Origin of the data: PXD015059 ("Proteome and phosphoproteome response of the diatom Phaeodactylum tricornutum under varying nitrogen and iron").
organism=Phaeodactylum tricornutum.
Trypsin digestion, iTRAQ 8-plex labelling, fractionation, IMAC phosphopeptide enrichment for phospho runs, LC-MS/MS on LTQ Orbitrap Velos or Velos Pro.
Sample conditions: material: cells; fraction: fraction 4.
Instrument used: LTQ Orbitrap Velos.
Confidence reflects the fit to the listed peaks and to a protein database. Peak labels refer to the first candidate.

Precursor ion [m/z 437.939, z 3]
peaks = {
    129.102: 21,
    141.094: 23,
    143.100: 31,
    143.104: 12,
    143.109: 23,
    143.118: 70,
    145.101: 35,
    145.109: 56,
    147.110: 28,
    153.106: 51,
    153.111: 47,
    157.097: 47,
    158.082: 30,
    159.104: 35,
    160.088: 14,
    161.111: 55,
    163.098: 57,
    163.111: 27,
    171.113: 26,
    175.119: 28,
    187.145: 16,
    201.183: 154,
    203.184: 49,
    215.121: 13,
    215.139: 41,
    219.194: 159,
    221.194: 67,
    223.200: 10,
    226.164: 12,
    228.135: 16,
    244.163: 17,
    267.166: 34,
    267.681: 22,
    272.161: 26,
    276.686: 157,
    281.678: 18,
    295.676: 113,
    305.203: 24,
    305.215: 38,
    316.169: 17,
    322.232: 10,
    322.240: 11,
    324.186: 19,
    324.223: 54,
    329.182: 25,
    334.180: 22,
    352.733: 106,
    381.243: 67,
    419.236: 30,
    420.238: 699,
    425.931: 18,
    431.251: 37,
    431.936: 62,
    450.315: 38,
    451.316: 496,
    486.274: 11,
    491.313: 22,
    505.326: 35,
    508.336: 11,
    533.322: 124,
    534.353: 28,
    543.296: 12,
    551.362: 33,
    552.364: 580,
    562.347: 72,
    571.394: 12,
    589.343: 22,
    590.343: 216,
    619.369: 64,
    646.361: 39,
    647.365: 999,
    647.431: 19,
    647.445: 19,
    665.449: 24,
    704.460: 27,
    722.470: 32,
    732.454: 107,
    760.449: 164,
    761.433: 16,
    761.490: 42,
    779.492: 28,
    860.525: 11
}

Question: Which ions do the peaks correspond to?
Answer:
- y1 +K[iTRAQ8plex], 451.316
- y1^2, 226.164
- y2 +T, 552.364
- y2^2, 276.686
- y3 +L, 665.449
- y4 +G, 722.470
- y5 +G, 779.492
- b1 +[iTRAQ8plex]-D, 420.238
- b2 +I, 533.322
- b3 +G, 590.343
- b4 +G, 647.365
- b5 +L, 760.449
- y2-H2O, 534.353
- y2-H2O^2, 267.681
- y3-H2O, 647.431
- y3-H2O^2, 324.223
- y4-H2O, 704.460
- y4-H2O^2, 352.733
- y5-H2O^2, 381.243
- a2, 505.326
- a3, 562.347
- a4, 619.369
- a5, 732.454
- p-H2O^3, 431.936
- IG-CO internal, 143.118
- IG internal, 171.113
- LT-CO internal, 187.145
- LT internal, 215.139
- IGG internal, 228.135
- GLT internal, 272.161
- GGLT internal, 329.182
- tag ion, 305.215

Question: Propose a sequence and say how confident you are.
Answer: [iTRAQ8plex]-DIGGLTK[iTRAQ8plex]
Estimated probability: 99%

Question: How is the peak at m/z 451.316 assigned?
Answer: The peak at m/z 451.316 is y1: the last residue (K), charge 1+.

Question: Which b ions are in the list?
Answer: b1, b2, b3, b4 and b5.

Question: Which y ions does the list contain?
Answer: y1, y2, y3, y4 and y5.